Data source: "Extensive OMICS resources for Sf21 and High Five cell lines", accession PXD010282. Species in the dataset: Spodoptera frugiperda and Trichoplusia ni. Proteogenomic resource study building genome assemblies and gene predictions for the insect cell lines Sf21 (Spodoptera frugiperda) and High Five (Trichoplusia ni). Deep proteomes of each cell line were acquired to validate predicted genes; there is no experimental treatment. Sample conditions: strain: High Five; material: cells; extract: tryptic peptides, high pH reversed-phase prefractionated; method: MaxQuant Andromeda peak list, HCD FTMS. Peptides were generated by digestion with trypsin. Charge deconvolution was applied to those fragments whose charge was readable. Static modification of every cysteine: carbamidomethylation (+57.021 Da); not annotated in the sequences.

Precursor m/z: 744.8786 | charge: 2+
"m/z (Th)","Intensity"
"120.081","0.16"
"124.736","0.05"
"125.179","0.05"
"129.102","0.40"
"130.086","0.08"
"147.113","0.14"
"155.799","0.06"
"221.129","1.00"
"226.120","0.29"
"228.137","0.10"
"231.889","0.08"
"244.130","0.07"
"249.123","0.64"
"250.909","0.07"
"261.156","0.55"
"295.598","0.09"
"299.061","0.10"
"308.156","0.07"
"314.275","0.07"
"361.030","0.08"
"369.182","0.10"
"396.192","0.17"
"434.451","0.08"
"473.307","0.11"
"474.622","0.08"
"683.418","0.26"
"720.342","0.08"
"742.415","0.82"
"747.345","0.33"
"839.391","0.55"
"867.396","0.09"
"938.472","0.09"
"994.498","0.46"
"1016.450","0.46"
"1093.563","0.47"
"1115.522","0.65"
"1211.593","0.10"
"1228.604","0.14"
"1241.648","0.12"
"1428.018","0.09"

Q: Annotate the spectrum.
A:
y1 +K: 147.113
y2 +N: 261.156
y4 +VI: 473.307
y7 +PGD: 742.415
y9 +DH: 994.498
y10 +V: 1093.563
b2 +TF: 249.123
b3 +F: 396.192
b6 +VDH: 747.345
b9 +PGD: 1016.450
b10 +V: 1115.522
b11 +I: 1228.604
y1-H2O: 129.102
y1-NH3: 130.086
y2-NH3: 244.130
a2: 221.129
imm(F): 120.081

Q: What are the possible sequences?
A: TFFVDHPGDVINK
Estimated probability: 99%
Close rivals: none

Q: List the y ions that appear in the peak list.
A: y1, y2, y4, y7, y9 and y10.

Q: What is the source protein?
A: Actin-related protein 8 (LOC113494418, A0A7E5VJS1, Trichoplusia ni), residues 332 to 344.

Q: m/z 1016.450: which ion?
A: Peak at m/z 1016.450, assigned b9: the first 9 residues (TFFVDHPGD), charge 1+.